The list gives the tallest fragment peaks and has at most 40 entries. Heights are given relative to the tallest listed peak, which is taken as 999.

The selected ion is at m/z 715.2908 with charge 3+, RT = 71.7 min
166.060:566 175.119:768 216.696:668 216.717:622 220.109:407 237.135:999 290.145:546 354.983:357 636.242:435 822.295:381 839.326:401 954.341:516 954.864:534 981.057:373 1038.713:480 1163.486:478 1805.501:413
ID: VHTEC(+57.02)C(+57.02)HGDLLE(+57.02)C(+57.02)ADDR (less likely, 20%) / VHTEC(+57.02)C(+57.02)H(+57.02)GDLLEC(+57.02)ADDR (less likely, 15%)
Neutral mass: 2142.851 Da
Peak assignments, taking the likeliest candidate:
166.060 566 ?
175.119 768 y1
216.696 668 ?
216.717 622 ?
220.109 407 ?
237.135 999 b2
290.145 546 y2
354.983 357 ?
636.242 435 y5
822.295 381 y6
839.326 401 y13 2+
954.341 516 ?
954.864 534 ?
981.057 373 ?
1038.713 480 ?
1163.486 478 y9
1805.501 413 ?

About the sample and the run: Organism: Homo sapiens. Sample conditions: material: wound fluid; clinical group: fingertip amputation wound; treatment: silicone finger cap. Digestion enzyme: trypsin. Which instrument? Q Exactive HF.